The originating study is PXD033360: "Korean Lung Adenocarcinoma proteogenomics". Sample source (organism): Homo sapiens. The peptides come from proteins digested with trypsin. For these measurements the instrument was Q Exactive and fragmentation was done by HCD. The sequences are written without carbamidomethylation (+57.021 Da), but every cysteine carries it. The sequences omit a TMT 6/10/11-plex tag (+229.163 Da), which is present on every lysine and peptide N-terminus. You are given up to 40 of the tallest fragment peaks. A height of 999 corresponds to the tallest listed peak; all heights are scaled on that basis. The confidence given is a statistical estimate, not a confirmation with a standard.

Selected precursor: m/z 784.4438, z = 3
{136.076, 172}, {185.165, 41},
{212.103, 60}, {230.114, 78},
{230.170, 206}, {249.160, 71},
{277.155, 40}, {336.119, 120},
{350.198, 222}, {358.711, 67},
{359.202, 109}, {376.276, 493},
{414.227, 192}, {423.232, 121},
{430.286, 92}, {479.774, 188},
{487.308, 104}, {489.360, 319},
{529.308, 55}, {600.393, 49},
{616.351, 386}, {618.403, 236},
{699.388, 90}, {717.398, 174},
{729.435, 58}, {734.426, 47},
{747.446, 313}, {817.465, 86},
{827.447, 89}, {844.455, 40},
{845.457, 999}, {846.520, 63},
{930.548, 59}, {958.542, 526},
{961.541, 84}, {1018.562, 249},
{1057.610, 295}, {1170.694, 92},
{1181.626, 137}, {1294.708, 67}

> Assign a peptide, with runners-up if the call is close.
SLGETQLVLYGDVEELK, probability 99%

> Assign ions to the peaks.
Imm-Y	136.076
int TQ-H2O	212.103
int TQ	230.114
tag ion	230.170
int LY-CO	249.160
int LY	277.155
int YGD	336.119
y1	376.276
b2	430.286
b3	487.308
y2	489.360
y3-H2O	600.393
b4	616.351
y3	618.403
b5-H2O	699.388
b5	717.398
y4-H2O	729.435
y4	747.446
a6	817.465
b6-H2O	827.447
b6	845.457
y5	846.520
a7	930.548
b7	958.542
y6	961.541
y7	1018.562
b8	1057.610
b9	1170.694
y8	1181.626
y9	1294.708

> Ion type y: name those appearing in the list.
y1, y2, y3, y4, y5, y6, y7, y8 and y9.

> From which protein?
Cytoskeleton-associated protein 4 (CKAP4, Q07065), residues 474 to 490.

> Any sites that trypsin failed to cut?
No site was missed.

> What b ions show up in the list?
b2, b3, b4, b5, b6, b7, b8 and b9.